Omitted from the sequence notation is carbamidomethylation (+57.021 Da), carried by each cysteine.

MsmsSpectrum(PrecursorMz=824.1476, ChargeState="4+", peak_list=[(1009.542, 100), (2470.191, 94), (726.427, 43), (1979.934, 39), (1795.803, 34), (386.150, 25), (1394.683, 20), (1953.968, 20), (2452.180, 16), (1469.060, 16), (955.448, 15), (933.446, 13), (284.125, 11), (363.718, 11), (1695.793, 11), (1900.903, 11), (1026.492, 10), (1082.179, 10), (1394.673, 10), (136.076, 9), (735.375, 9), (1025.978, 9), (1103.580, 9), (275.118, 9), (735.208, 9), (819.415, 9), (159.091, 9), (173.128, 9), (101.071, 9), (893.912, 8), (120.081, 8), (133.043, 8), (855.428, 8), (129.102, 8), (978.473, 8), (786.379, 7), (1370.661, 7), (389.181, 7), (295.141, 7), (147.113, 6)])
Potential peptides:
#1 VNEDTMELIRGPDGVCIPCQPGEPGQLVGR, 60%
#2 other, 40%
Neutral mass: 3292.561 Da
Ion assignments:
imm. Q: 101.07
imm. C(cam): 133.04
int. PGE: 284.13
y7++: 363.72
int. PCQ: 386.15
y7: 726.43
b16++: 893.91
y10: 1009.54
y13: 1394.68
b18-NH3: 1979.93

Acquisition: The sample comes from Homo sapiens. The peptides come from proteins digested with trypsin. Which instrument? Q Exactive Plus. Note that fragments of known charge are reported as if singly charged.